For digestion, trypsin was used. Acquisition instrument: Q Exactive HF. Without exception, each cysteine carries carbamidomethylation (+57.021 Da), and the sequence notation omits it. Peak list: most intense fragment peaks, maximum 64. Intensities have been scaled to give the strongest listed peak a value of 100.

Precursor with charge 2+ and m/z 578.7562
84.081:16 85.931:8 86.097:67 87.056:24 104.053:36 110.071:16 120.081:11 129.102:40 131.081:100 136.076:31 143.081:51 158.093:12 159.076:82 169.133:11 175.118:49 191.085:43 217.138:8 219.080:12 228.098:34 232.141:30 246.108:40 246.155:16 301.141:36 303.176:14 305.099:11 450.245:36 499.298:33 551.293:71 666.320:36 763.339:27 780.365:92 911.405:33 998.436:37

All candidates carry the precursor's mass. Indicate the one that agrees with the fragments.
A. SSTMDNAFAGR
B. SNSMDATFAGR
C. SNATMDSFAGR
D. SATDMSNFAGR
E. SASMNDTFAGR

Answer: E, SASMNDTFAGR. Count of matched b and y ions: 4 for A, 5 for B, 4 for C, 6 for D and 11 for E.

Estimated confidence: 99%
Fragment assignments: 131.081 -> a2 | 780.365 -> y7 | 159.076 -> b2 | 551.293 -> y5 | 175.118 -> y1 | 191.085 -> int SM-CO | 246.108 -> b3 | 998.436 -> y9 | 450.245 -> y4 | 666.320 -> y6 | 104.053 -> imm. M | 228.098 -> b3-H2O | 911.405 -> y8 | 232.141 -> y2 | 763.339 -> y7-NH3 | 87.056 -> imm. N | 303.176 -> y3 | 158.093 -> y1-NH3 | 219.080 -> int SM | 120.081 -> imm. F